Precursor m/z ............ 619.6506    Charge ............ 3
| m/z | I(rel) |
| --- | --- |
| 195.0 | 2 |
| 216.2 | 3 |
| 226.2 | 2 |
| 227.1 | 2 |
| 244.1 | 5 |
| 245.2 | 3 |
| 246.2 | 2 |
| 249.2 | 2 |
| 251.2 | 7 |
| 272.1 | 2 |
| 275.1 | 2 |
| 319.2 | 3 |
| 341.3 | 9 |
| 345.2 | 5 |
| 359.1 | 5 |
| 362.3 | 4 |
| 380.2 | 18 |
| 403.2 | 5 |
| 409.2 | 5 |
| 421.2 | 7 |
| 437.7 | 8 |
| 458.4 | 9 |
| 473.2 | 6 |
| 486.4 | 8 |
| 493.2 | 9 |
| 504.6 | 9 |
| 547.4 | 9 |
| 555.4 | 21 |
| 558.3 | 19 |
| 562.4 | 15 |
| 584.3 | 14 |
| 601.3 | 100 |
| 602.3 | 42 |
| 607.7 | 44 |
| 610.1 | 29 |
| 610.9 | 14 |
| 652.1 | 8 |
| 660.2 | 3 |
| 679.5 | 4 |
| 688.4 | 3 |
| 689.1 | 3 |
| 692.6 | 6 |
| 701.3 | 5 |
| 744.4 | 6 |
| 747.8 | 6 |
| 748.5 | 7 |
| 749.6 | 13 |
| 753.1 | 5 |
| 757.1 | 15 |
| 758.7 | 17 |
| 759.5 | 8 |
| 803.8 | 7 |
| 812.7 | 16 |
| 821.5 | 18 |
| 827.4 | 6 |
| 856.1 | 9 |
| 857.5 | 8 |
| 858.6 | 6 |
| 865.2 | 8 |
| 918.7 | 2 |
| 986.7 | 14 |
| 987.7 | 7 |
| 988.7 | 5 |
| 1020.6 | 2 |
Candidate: SKEH[Carbamidomethyl]ANIGTIGHVDHGK
Est. probability: 50%
Alternative assignments: SKEHANIGTIGH[Carbamidomethyl]VDHGK (15%)
Precursor neutral mass: 1855.930 Da
Annotated peaks (first sequence): b2 at 216.2, y3 at 341.3, b3 at 345.2, y5 at 555.4, y11-H2O++ at 558.3, b5 at 610.1, b12++ at 652.1, b13++ at 701.3, y7 at 749.6, y14++ at 757.1, y15++ at 821.5, b15++ at 827.4, b16++ at 856.1, y10 at 1020.6

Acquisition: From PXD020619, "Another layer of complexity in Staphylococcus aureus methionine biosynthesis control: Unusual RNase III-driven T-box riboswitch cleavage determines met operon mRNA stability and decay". Sample source (organism): Staphylococcus aureus subsp. aureus str. Newman. Sample details: strain: Newman; material: cells; medium: chemically defined medium without methionine; treatment: methionine addition after methionine deprivation; dose: 10 mM methionine. The enzyme used for digestion was trypsin. Fragment tolerance: 0.5 m/z.